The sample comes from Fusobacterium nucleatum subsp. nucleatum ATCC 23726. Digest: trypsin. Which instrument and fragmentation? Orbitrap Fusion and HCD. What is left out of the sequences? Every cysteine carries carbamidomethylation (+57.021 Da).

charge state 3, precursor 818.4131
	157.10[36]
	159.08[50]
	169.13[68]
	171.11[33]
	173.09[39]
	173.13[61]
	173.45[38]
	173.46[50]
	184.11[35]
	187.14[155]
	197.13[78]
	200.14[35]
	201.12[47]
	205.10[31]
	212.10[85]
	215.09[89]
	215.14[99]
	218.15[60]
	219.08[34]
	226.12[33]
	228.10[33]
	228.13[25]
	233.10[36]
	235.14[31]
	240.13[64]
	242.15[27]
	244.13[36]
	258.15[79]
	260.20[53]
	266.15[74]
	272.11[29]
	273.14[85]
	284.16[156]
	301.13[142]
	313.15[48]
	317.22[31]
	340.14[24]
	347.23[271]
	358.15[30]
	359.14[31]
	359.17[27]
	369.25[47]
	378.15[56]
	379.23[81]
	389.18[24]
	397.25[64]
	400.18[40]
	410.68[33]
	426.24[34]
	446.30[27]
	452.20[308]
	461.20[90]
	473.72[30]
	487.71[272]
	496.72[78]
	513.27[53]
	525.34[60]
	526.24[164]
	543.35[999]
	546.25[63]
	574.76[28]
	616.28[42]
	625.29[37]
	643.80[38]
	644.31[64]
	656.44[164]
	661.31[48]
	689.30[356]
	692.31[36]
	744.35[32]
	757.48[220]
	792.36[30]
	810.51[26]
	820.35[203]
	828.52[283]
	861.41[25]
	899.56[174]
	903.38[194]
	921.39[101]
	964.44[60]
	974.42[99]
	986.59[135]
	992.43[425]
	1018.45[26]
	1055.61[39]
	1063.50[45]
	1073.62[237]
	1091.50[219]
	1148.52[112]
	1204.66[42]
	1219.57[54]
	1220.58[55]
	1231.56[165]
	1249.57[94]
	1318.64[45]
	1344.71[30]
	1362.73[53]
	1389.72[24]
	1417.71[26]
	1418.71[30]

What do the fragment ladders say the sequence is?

The precursor m/z of 818.4131 at charge 3+ translates to a neutral mass of 2452.217 Da.

y series, read from the C-terminus, beginning at water plus a proton (19.018):
y2 260.20: +241.18 = a gap, perhaps K + L/I
y3 347.23: +87.03 = S
y4 446.30: +99.07 = V
y5 543.35: +97.05 = P
y6 656.44: +113.09 = L/I
y7 757.48: +101.04 = T
y8 828.52: +71.04 = A
y9 899.56: +71.04 = A
y10 986.59: +87.03 = S
y11 1073.62: +87.03 = S
y12 1204.66: +131.04 = M
y14 1362.73: +158.07 = a gap, perhaps A + S, or G + T
How far from the last y ion to MH+? 1090.49 = a stretch that the mass alone does not identify

Reading from the N-terminal end, the b series starts at a proton (1.007):
b2 301.13: +300.12 = a gap, perhaps H + Y, or N + W
b3 358.15: +57.02 = G
b5 526.24: +168.09 = a gap, perhaps A + P
b6 689.30: +163.06 = Y
b7 820.35: +131.05 = M
b8 921.39: +101.04 = T
b9 992.43: +71.04 = A
b10 1091.50: +99.07 = V
b11 1148.52: +57.02 = G
b12 1249.57: +101.05 = T

Combined: {300.12}G{168.09}YMTAVGTMSSAATLPVS{241.18}. These steps give only the mass of each gap. Any L could be I.

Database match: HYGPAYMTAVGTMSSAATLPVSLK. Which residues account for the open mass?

300.12 = HY (calculated 300.122)
168.09 = PA (calculated 168.090)
241.18 = LK (calculated 241.179)
Whole peptide: calculated 2452.213 Da, measured 2452.217.

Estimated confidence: 99%
Annotation: 157.10 (int VG) | 159.08 (int GT) | 169.13 (int PV-CO) | 171.11 (int AV) | 173.09 (int TA) | 173.13 (int SL-CO) | 197.13 (int PV) | 201.12 (int SL) | 205.10 (int MT-CO) | 215.09 (int MT-H2O) | 215.14 (y4-NH3++) | 219.08 (int MS) | 226.12 (int GPA) | 228.13 (int AVG) | 233.10 (int MT) | 240.13 (int VGT-H2O) | 244.13 (int AAT) | 258.15 (int VGT) | 260.20 (y2) | 266.15 (int PVS-H2O) | 273.14 (a2) | 284.16 (int PVS) | 301.13 (b2) | 340.14 (b3-H2O) | 347.23 (y3) | 358.15 (b3) | 389.18 (int YGPA) | 397.25 (int LPVS) | 410.68 (b7++) | 446.30 (y4) | 452.20 (b8-H2O++) | 461.20 (b8++) | 487.71 (b9-H2O++) | 496.72 (b9++) | 525.34 (y5-H2O) | 526.24 (b5) | 543.35 (y5) | 546.25 (b10++) | 574.76 (b11++) | 616.28 (b12-H2O++) | 625.29 (b12++) | 656.44 (y6) | 661.31 (a6) | 689.30 (b6) | 757.48 (y7) | 792.36 (a7) | 810.51 (y8-H2O) | 820.35 (b7) | 828.52 (y8) | 899.56 (y9) | 903.38 (b8-H2O) | 921.39 (b8) | 964.44 (a9) | 974.42 (b9-H2O) | 986.59 (y10) | 992.43 (b9) | 1055.61 (y11-H2O) | 1063.50 (a10) | 1073.62 (y11) | 1091.50 (b10) | 1148.52 (b11) | 1204.66 (y12) | 1231.56 (b12-H2O) | 1249.57 (b12) | 1344.71 (y14-H2O) | 1362.73 (y14)